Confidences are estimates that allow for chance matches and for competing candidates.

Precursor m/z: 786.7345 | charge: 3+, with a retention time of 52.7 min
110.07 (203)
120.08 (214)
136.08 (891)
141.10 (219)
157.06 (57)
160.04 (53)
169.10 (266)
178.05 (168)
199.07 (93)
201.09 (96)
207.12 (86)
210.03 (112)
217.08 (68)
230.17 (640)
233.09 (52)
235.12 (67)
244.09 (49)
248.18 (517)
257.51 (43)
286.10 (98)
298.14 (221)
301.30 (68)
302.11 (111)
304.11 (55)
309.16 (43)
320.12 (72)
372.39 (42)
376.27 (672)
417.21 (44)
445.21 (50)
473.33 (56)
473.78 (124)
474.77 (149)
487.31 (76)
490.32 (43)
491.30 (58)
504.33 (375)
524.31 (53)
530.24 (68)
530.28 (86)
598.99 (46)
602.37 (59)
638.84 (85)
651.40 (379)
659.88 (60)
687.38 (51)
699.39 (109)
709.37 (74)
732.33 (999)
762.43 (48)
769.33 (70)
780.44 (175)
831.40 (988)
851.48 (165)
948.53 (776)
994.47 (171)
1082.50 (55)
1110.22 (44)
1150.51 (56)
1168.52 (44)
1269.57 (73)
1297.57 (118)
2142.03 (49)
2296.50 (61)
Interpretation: (+229.16)-GNESDVYSSEIPAEFQK(+229.16) (prob. 99%)
Mods: a TMT 6/10/11-plex tag on the N-terminus and a TMT 6/10/11-plex tag on K17
Molecular formula: C98[13C]8H162N22[15N]2O36
Calculated mass: 2357.1793 Da
Explained intensity: 74%
Bond coverage: 12 of 16
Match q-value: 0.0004
Precursor neutral mass: 2357.182 Da
Stretches of unproven order: G1-E3, S4-D5
Fragment ions: 120.08: imm(F), 136.08: imm(Y), 141.10: int(PA-CO), 169.10: int(PA), 199.07: int(ES-H2O), 201.09: int(AE), 217.08: int(ES), 230.17: cleaved tag, 244.09: int(NE), 286.10: int(SSE-H2O), 298.14: int(PAE), 304.11: int(SSE), 376.27: y1, 445.21: int(PAEF), 474.77: y6 2+, 487.31: y2-NH3, 504.33: y2, 530.28: b3, 651.40: y3, 732.33: b5, 762.43: y4-H2O, 780.44: y4, 831.40: b6, 851.48: y5, 948.53: y6, 994.47: b7, 1150.51: b9-H2O, 1168.52: b9, 1269.57: a10, 1297.57: b10

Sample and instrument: The digest was prepared with trypsin.